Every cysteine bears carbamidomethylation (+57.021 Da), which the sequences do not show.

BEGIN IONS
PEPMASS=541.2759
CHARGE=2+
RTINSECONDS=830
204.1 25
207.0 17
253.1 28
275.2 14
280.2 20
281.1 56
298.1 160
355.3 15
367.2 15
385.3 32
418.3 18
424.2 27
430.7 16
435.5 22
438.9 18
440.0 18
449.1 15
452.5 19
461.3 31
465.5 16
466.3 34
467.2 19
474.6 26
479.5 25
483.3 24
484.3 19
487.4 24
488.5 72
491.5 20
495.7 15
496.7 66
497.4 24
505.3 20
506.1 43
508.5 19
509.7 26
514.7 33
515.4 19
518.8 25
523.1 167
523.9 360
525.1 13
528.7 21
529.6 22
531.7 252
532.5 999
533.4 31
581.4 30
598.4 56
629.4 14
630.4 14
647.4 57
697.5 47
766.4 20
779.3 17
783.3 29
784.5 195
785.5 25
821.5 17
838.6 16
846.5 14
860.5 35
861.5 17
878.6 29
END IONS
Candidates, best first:
  CHSVYK[Label:2H(4)]VNA: high
Elemental formula: C46H68[2H]4N14O14S; Calculated monoisotopic mass: 1080.5324 Da; Precursor mass error: +4.5 ppm; Bonds covered: 5 of 8; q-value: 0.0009; Measured neutral mass: 1080.537 Da
Peak assignments: parent-H2O++ = 532.5; y_7 = 784.5; b_2 = 298.1; b_5 = 647.4; y_5 = 598.4; y_6 = 697.5; b_7-H2O = 860.5; b_4-H2O = 466.3; b_3 = 385.3; y_5-NH3 = 581.4; b_7 = 878.6; y_2 = 204.1; y_7 isotope = 785.5; y_4 = 435.5; b_2-H2O = 280.2

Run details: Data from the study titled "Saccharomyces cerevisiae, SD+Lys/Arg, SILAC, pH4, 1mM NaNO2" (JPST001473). Biological source: Saccharomyces cerevisiae. Sample conditions: material: whole cells; medium: SD medium pH 4.0 with arginine and lysine; time: 1 h; extract: SDS-PAGE gel slice, trypsin digest; silac mix: light untreated control and heavy 1 mM NaNO2. The sample was digested using trypsin. Instrument: LTQ Orbitrap, CID. MS2 resolution: low (0.5 m/z tolerance).